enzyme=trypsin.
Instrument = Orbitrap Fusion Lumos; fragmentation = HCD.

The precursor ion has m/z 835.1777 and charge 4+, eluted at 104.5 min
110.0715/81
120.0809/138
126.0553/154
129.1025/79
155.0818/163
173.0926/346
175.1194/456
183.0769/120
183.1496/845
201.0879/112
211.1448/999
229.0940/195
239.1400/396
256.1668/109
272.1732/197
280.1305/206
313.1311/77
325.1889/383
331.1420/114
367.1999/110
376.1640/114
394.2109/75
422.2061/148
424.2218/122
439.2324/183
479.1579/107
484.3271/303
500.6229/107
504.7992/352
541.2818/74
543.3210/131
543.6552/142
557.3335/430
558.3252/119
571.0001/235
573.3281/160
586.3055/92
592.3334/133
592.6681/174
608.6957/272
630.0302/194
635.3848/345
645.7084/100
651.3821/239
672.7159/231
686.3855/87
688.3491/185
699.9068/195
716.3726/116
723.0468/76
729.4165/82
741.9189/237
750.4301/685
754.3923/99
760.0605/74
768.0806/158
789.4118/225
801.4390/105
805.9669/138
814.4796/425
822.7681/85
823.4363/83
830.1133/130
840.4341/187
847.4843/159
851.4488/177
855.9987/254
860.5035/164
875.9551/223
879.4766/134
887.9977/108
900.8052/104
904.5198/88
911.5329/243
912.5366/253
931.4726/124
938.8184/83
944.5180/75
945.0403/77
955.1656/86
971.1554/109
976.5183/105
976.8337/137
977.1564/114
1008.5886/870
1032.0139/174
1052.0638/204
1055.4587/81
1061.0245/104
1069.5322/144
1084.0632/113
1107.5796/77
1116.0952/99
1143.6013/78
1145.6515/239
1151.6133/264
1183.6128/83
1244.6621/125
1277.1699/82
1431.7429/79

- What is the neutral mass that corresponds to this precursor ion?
  Take the m/z, subtract 1.00728, multiply what remains by 4, and you get 3336.682 Da.

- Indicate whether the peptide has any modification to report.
  Yes. Modification list: trioxidation on C12 and oxidation on M15.

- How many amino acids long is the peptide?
  Residues: 28.

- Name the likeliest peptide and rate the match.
  - EAPLNNFSVAQC[+47.9847]QLM[+15.9949]KTERPRPNTFIIR: 0.85

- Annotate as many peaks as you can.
  F immonium 120.0809
a2 173.0926
y1 175.1194
b2-H2O 183.0769
b2 201.0879
b3-H2O 280.1305
internal PLN 325.1889
internal NNF 376.1640
internal PLNN 439.2324
internal AQC[+47.9847]Q 479.1579
y12^3 500.6229
y13^3 543.3210
y13^3 iso1 543.6552
y9^2 557.3335
internal PLNNF 586.3055
y14^3 592.3334
y14^3 iso1 592.6681
y15^3 630.0302
y10^2 635.3848
y16^3 672.7159
y11^2 699.9068
y17^3 723.0468
y12-NH3^2 741.9189
y12^2 750.4301
y19^3 789.4118
y13-NH3^2 805.9669
y13^2 814.4796
y21^3 851.4488
y14-CH4SO^2 855.9987
y7 860.5035
y14-NH3^2 879.4766
y14^2 887.9977
y17-CH4SO^2 1052.0638
y17^2 1084.0632
y19-CH4SO^2 1151.6133
y19^2 1183.6128

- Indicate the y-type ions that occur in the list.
  y1, y7, y9, y10, y11, y12, y13, y14, y15, y16, y17, y19 and y21.

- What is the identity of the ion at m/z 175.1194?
  m/z 175.1194 corresponds to y1, i.e. the last residue (R), charge 1+.